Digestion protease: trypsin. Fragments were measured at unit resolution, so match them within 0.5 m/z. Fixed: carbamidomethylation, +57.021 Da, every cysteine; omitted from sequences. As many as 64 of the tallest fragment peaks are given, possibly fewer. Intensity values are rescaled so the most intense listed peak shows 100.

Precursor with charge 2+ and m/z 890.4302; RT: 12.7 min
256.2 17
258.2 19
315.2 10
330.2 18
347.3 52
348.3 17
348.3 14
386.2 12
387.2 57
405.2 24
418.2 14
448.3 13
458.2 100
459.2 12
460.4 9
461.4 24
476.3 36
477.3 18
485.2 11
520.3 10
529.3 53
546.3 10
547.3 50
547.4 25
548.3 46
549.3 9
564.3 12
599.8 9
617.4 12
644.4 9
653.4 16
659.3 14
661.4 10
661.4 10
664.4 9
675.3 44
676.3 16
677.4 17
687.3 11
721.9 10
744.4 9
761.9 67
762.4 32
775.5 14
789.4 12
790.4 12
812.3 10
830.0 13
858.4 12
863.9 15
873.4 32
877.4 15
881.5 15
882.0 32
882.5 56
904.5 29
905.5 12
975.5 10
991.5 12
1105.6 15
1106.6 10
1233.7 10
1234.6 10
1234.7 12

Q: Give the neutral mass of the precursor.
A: 1778.846 Da, calculated as (m/z − 1.00728) × 2.

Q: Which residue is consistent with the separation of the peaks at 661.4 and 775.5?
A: The spacing of 114.1 matches asparagine (N), whose residue mass is 114.0.

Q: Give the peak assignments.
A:
347.3  y3
460.4  y4
661.4  y6
775.5  y7
904.5  y8
991.5  y9
1105.6  y10
1233.7  y11
617.4  y11^2
761.9  y14^2
258.2  b2
405.2  b3
476.3  b4
675.3  b6
789.4  b7
387.2  b3-18
458.2  b4-18
529.3  b5-18
858.4  b8-18
448.3  a4
547.3  b5 or y5
881.5  precursor-18^2
676.3  b6+i
905.5  y8+i
1106.6  y10+i
1234.6  y11+i

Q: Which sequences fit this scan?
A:
* EQFAAQNSENNSISLK (almost certain)

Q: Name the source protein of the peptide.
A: Sterol 3-beta-glucosyltransferase (ATG26, Q06321), residues 334 to 349.

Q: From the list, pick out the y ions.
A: y3, y4, y6, y7, y8, y9, y10, y11 and y14.

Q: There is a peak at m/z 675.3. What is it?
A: m/z 675.3 is labelled b6, which refers to the first 6 residues (EQFAAQ), charge 1+.